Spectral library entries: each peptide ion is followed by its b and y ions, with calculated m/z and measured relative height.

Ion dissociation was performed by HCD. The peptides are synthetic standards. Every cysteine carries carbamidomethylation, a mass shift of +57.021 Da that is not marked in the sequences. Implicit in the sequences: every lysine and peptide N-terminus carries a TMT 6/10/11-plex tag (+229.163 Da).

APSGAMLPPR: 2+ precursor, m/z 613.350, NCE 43
(175.12 265) (y1)
(272.17 83) (y2)
(301.21 598) (b1)
(307.18 8) (y5++)
(369.22 439) (y3)
(398.26 23) (b2)
(482.31 83) (y4)
(485.29 23) (b3)
(542.31 114) (b4)
(613.35 999) (y5)
(684.39 15) (y6)
(741.41 61) (y7)
(744.39 545) (b6)
(828.44 98) (y8)
(857.48 151) (b7)
(925.49 462) (y9)

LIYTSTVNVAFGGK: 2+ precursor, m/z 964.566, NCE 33
(343.25 869) (b1)
(376.28 999) (y1)
(433.30 190) (y2)
(456.34 829) (b2)
(490.32 480) (y3)
(619.40 430) (b3)
(637.39 410) (y4)
(708.42 509) (y5)
(720.45 270) (b4)
(807.49 240) (y6)
(908.53 200) (b6)
(921.54 400) (y7)
(1007.60 160) (b7)
(1020.60 140) (y8)
(1121.65 290) (y9)
(1208.68 180) (y10)
(1220.71 170) (b9)
(1291.75 130) (b10)
(1309.73 190) (y11)
(1438.81 40) (b11)
(1472.79 180) (y12)
(1585.88 110) (y13)

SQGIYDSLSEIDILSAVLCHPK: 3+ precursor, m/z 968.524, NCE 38
(305.70 80) (y3++)
(376.28 420) (y1)
(385.71 60) (y4++)
(442.25 50) (y5++)
(445.26 40) (b2)
(473.33 999) (y2)
(502.28 50) (b3)
(610.39 120) (y3)
(615.37 270) (b4)
(770.42 140) (y4)
(778.43 120) (b5)
(883.50 190) (y5)
(893.46 210) (b6)
(980.49 190) (b7)
(982.57 100) (y6)
(1053.61 60) (y7)
(1093.57 200) (b8)
(1140.64 140) (y8)
(1180.60 70) (b9)
(1253.72 60) (y9)
(1309.65 100) (b10)
(1537.76 90) (b12)

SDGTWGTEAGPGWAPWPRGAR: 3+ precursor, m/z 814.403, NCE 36
(175.12 434) (y1)
(278.67 159) (y5++)
(303.18 217) (y3)
(317.20 101) (b1)
(420.24 290) (y7++)
(432.23 550) (b2)
(455.75 159) (y8++)
(489.25 116) (b3)
(548.79 87) (y9++)
(556.33 145) (y5)
(590.30 594) (b4)
(625.83 261) (y11++)
(654.34 304) (y12++)
(689.86 550) (y13++)
(754.38 116) (y14++)
(776.38 405) (b5)
(833.40 709) (b6)
(839.46 579) (y7)
(910.50 290) (y8)
(926.46 159) (y17++)
(934.45 420) (b7)
(976.98 72) (y18++)
(1005.49 999) (y19++)
(1063.00 101) (y20++)
(1063.49 840) (b8)
(1096.58 58) (y9)
(1098.53 87) (b19++)
(1134.05 232) (b20++)
(1134.53 709) (b9)
(1153.60 87) (y10)
(1191.55 637) (b10)
(1250.65 72) (y11)
(1307.68 116) (y12)
(1345.62 246) (b12)
(1378.71 87) (y13)
(1531.70 58) (b13)

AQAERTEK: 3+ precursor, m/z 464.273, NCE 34
(303.69 160) (y3++)
(376.28 999) (y1)
(381.74 569) (y4++)
(393.23 749) (b5++)
(429.27 559) (b2)
(500.30 609) (b3)
(505.32 490) (y2)
(508.27 430) (b7++)
(545.81 350) (y7++)
(606.37 829) (y3)
(629.35 579) (b4)

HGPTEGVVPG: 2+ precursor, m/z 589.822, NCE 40
(173.09 999) (y2)
(272.16 40) (y3)
(367.23 250) (b1)
(376.20 90) (b5++)
(404.71 669) (b6++)
(424.25 190) (b2)
(454.25 10) (b7++)
(521.30 10) (b3)
(622.35 40) (b4)
(751.39 90) (b5)
(808.42 390) (b6)
(907.48 220) (b7)
(1006.55 40) (b8)

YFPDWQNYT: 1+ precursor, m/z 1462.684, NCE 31
(393.23 509) (b1)
(540.30 639) (b2)
(637.35 30) (b3)
(752.38 999) (b4)
(923.39 70) (y7)
(938.46 170) (b5)
(1066.52 240) (b6)
(1070.46 40) (y8)
(1180.56 260) (b7)
(1343.63 50) (b8)

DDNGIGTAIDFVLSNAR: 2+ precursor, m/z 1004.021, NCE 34
(175.12 250) (y1)
(345.20 333) (b1)
(447.23 166) (y4)
(460.22 916) (b2)
(560.32 166) (y5)
(574.27 166) (b3)
(631.29 333) (b4)
(659.38 83) (y6)
(744.37 416) (b5)
(801.39 166) (b6)
(806.45 999) (y7)
(902.44 166) (b7)
(921.48 166) (y8)
(973.48 250) (b8)
(1034.56 83) (y9)
(1086.56 166) (b9)
(1105.60 166) (y10)
(1201.59 500) (b10)
(1263.67 416) (y12)
(1348.66 83) (b11)
(1433.77 83) (y14)
(1447.73 83) (b12)
(1547.82 250) (y15)